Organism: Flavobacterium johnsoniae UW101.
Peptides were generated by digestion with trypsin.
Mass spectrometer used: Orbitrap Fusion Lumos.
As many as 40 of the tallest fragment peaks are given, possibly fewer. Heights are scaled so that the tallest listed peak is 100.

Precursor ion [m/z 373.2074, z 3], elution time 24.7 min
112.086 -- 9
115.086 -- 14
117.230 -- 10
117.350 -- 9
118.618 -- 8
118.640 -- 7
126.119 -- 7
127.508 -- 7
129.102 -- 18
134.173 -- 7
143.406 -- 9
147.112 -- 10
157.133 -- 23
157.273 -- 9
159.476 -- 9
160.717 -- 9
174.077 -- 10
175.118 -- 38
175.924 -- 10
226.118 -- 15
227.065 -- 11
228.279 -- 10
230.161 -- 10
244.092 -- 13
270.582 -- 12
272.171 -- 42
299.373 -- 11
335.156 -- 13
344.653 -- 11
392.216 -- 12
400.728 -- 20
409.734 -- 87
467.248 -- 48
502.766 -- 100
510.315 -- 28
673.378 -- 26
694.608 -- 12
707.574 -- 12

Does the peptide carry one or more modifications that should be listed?
No.

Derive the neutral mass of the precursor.
Subtract 1.00728 from the m/z and multiply the result by 3: 1116.600 Da.

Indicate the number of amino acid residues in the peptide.
It contains 9 residues.

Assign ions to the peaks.
502.766 = y8++ | 409.734 = y6++ | 467.248 = y7++ | 272.171 = y2+ | 175.118 = y1+ | 510.315 = y4-NH3+ | 673.378 = y5-NH3+ | 157.133 = a2+ | 244.092 = int DQ | 112.086 = imm. R-NH3

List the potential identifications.
#1 LADQYRVPR	99%

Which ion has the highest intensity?
The peak at m/z 502.766 belongs to y8++, i.e. the last 8 residues (ADQYRVPR), charge 2+.

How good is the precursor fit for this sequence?
Calculated m/z: 373.2086; error: -3.2 ppm.

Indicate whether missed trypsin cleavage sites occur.
After R6; 1 in total.